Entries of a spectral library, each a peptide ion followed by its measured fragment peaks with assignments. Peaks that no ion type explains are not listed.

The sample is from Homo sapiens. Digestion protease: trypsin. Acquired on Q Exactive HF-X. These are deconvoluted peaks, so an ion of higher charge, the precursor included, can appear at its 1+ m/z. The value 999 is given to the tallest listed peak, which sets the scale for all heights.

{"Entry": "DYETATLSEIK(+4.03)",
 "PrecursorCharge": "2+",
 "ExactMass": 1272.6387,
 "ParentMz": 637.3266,
 "peak_mz": [215.139, 251.103, 264.222, 279.097, 408.139, 480.299, 491.175, 593.381, 694.427, 765.459, 866.516, 977.547, 995.554],
 "I": [36, 999, 80, 245, 38, 108, 45, 94, 144, 857, 331, 81, 252],
 "ion": ["TL internal", "a2", "y2", "b2", "b3", "y4", "b4-H2O", "y5", "y6", "y7", "y8", "y9-H2O", "y9"]}
Probability: 99%

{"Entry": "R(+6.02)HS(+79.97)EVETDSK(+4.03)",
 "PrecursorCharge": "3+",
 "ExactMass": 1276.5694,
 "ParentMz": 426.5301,
 "peak_mz": [220.159, 238.170, 249.629, 298.618, 300.187, 353.196, 369.209, 454.247, 498.251, 565.277, 583.287, 597.321, 726.362, 824.337, 942.437],
 "I": [186, 999, 448, 145, 754, 142, 345, 294, 666, 282, 499, 363, 370, 148, 131],
 "ion": ["y2-H2O", "y2", "b4-H3PO4++", "b4++", "b2", "y3", "b3-H3PO4", "y4", "b4-H3PO4", "y5-H2O", "y5", "b5-H3PO4", "b6-H3PO4", "b6", "b8-H3PO4"]}
Probability: 99%

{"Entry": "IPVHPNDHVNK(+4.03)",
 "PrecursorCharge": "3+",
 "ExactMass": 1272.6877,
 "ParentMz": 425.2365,
 "peak_mz": [265.180, 414.218, 473.747, 474.237, 482.750, 501.302, 580.813, 827.431],
 "I": [194, 235, 212, 107, 349, 145, 154, 999],
 "ion": ["y2", "y7++", "y8-H2O++", "y8-NH3++", "y8++", "y4", "y10++", "y7"]}
Probability: 99%

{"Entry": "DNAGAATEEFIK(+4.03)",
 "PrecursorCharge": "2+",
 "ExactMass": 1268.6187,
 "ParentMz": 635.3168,
 "peak_mz": [202.082, 212.067, 213.050, 230.077, 264.221, 283.103, 301.115, 341.109, 358.135, 360.141, 406.161, 411.290, 412.142, 429.175, 431.180, 507.207, 540.333, 669.378, 770.424, 823.453, 841.462, 912.498, 951.501, 969.520, 1040.558],
 "I": [156, 161, 146, 999, 95, 50, 133, 260, 96, 78, 49, 183, 87, 63, 60, 62, 164, 112, 426, 63, 690, 296, 59, 800, 363],
 "ion": ["a2", "b2-H2O", "b2-NH3", "b2", "y2", "b3-H2O", "b3", "b4-NH3", "b4", "TEE internal", "EEF internal", "y3", "b5-NH3", "b5", "ATEE internal", "TEEF internal", "y4", "y5", "y6", "y7-H2O", "y7", "y8", "y9-H2O", "y9", "y10"]}
Probability: 99%

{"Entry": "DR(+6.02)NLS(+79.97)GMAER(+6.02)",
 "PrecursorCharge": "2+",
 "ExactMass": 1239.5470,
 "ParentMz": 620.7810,
 "peak_mz": [261.129, 278.156, 569.282, 574.304, 638.309, 751.387, 762.365, 833.406, 865.432, 962.446, 963.424, 1027.552, 1107.522],
 "I": [102, 54, 147, 90, 61, 96, 92, 64, 157, 132, 55, 999, 337],
 "ion": ["b2-NH3", "b2", "y5", "b5-H3PO4", "y6-H3PO4", "y7-H3PO4", "b7-H3PO4", "b8-H3PO4", "y8-H3PO4", "b9-H3PO4", "y8", "y9-H3PO4", "y9-H2O"]}
Probability: 99%